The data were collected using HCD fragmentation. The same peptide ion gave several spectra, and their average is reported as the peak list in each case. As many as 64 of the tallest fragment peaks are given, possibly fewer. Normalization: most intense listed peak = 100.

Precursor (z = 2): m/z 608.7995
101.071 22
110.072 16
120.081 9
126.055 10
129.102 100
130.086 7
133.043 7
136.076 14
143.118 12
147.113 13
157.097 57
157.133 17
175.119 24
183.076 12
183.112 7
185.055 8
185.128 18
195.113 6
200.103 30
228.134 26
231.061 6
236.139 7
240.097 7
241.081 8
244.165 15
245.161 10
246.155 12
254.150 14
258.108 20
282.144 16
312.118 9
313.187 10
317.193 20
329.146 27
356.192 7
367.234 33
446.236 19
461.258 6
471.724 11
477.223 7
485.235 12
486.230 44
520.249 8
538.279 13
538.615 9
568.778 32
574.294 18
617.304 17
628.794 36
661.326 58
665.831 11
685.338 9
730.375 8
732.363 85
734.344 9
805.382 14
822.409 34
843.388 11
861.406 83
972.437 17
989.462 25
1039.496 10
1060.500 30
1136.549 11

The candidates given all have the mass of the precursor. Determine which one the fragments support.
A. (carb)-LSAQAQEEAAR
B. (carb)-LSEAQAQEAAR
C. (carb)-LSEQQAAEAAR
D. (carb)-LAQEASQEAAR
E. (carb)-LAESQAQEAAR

(carb)-LAQEASQEAAR, listed as D.

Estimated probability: 99%
Annotation: 101.07 Imm-Q | 129.10 a1 | 157.10 b1 | 175.12 y1 | 200.10 AQ internal | 228.13 b2 | 240.10 QE-H2O internal | 246.16 y2 | 258.11 QE internal | 317.19 y3 | 329.15 AQE internal | 356.19 b3 | 446.24 y4 | 485.24 b4 | 486.23 y9-H2O^2+ | 574.29 y5 | 661.33 y6 | 732.36 y7 | 843.39 y8-H2O | 861.41 y8 | 972.44 y9-NH3 | 989.46 y9 | 1060.50 y10